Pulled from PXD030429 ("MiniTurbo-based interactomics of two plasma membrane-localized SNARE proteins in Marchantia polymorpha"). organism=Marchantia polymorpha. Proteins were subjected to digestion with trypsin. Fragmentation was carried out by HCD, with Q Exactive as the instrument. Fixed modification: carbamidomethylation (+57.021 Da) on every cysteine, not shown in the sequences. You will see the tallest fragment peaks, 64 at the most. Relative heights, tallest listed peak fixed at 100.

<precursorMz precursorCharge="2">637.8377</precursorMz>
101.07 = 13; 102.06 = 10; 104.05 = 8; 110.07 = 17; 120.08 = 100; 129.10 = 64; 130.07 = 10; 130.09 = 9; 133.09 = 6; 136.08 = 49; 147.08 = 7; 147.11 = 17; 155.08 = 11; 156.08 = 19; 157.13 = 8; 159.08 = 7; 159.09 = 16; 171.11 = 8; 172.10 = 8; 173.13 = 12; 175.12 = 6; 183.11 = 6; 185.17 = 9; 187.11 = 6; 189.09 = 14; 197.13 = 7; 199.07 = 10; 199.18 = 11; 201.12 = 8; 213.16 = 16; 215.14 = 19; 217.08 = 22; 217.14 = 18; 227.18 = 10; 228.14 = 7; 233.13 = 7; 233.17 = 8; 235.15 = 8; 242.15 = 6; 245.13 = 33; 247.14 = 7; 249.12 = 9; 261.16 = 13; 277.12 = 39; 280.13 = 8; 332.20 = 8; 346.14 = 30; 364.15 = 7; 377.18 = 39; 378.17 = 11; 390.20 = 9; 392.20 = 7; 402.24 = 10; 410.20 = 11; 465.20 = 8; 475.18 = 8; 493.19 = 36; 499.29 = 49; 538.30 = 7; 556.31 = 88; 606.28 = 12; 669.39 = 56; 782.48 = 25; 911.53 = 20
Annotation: 147.11: y1 | 402.24: y4 | 499.29: y5 | 556.31: y6 | 669.39: y7 | 782.48: y8 | 911.53: y9 | 217.08: b2 | 364.15: b3 | 493.19: b4 | 606.28: b5 | 129.10: y1-H2O | 130.09: y1-NH3 | 201.12: y2-NH3 | 538.30: y6-H2O | 199.07: b2-H2O | 346.14: b3-H2O | 475.18: b4-H2O | 189.09: a2 | 155.08: int. GP | 159.08: int. SA | 171.11: int. LG | 199.18: int. IL-CO | 227.18: int. IL | 249.12: int. TF | 277.12: int. FE | 390.20: int. FEI | 102.06: imm. E | 120.08: imm. F
Assignment: DTFEILGPPSAK
Match confidence: very strong
Alternatives: none
Explained intensity: 61%
Bonds covered: 8 of 11
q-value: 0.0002
Protein: Elongator complex protein 1 (AXG93_909s1120, A0A176VFX7)
Organism: Marchantia polymorpha